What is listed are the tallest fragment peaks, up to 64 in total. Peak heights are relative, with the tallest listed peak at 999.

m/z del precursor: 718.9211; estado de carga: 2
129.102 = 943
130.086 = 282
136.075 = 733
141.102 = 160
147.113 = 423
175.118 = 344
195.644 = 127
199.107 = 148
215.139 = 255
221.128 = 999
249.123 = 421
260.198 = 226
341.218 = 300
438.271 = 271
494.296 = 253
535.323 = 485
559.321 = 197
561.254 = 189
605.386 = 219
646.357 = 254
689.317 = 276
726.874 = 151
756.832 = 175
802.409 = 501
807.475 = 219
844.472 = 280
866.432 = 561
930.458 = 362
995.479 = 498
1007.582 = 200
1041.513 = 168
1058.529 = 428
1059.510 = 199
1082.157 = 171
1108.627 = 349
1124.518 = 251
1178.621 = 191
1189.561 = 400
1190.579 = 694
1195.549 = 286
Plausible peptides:
* KTVTSLDVVYALK 99%
Mods: none | Molecular formula: C66H113N15O20 | Precursor error: -0.7 ppm | Source protein: Histone H4 (HHF1, P02309) | Location: 80-92 | Organism: Saccharomyces cerevisiae | Measured neutral mass: 1435.828 Da | Residues whose order the peaks leave open: K1-V3, S5-L6, D7-V8, Y10-A11
Ion assignments: y1 = 147.113, y2 = 260.198, y4 = 494.296, y7 = 807.475, y9 = 1007.582, y10 = 1108.627, b8 = 844.472, y1-H2O = 129.102, y1-NH3 = 130.086, y12-NH3++ = 646.357, imm(Y) = 136.075

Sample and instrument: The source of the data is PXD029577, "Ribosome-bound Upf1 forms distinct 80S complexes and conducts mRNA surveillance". The sample was obtained from Saccharomyces cerevisiae. RNase I-digested lysates; anti-FLAG immunopurification of ribosomes; sucrose cushion pelleting; short SDS-PAGE, in-gel trypsin digestion; nanoLC C18 reversed-phase, 60 min gradient; data-dependent HCD MS/MS on Orbitrap Fusion Lumos or Q Exactive. Sample details: method: Orbitrap Fusion Lumos, C-terminal FLAG tag dataset. Enzymatic digestion was performed using trypsin.